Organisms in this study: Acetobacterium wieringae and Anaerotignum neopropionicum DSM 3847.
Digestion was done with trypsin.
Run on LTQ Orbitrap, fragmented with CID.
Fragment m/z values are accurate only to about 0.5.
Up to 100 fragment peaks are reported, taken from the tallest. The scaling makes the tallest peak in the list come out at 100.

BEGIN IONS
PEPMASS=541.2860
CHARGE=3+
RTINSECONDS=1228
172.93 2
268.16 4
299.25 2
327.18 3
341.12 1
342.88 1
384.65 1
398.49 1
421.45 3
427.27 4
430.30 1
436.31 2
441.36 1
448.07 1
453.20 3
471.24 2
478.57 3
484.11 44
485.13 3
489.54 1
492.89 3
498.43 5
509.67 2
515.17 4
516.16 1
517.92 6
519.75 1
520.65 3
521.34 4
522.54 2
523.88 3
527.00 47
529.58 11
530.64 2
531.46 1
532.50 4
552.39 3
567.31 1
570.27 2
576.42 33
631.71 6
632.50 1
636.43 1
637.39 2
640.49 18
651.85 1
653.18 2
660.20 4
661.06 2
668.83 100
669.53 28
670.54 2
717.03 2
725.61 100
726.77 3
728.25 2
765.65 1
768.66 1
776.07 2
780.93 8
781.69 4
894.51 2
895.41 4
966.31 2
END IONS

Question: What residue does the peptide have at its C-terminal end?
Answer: The residue is arginine (R).

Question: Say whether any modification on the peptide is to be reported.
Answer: No, nothing to report.

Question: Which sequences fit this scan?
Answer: ATIGQVGNLDHQNVR 99%

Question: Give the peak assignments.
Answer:
b3-H2O: 268.16
b5-H2O: 453.20
y13^3+: 484.11
y9^2+: 527.00
b6-H2O: 552.39
b6: 570.27
y10^2+: 576.42
y11^2+: 640.49
y12^2+: 668.83
y13^2+: 725.61

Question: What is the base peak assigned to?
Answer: m/z: 725.61 | Ion: y13^2+ | Description: the last 13 residues (IGQVGNLDHQNVR), charge 2+

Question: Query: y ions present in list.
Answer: y9, y10, y11, y12 and y13.